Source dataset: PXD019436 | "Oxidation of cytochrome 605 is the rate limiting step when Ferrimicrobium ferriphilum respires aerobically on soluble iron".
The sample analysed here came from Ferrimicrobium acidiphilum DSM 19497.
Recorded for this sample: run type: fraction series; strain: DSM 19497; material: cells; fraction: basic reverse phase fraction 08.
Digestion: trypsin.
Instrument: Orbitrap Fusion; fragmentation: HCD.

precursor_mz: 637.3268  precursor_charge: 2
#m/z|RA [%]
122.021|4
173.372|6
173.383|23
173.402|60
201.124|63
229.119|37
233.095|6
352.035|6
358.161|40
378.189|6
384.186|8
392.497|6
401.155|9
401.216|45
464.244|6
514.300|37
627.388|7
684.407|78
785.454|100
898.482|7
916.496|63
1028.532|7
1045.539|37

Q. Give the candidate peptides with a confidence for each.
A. DLEMTGLLPER (confidence 99%)

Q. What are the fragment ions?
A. 201.124 = a_2+; 229.119 = b_2+; 233.095 = internal MT; 358.161 = b_3+; 384.186 = y_3-NH3+; 401.216 = y_3+; 514.300 = y_4+; 627.388 = y_5+; 684.407 = y_6+; 785.454 = y_7+; 898.482 = y_8-H2O+; 916.496 = y_8+; 1045.539 = y_9+

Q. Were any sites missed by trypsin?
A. No missed cleavages.

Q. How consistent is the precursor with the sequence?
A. The error is +0.5 ppm relative to the theoretical m/z of 637.3265.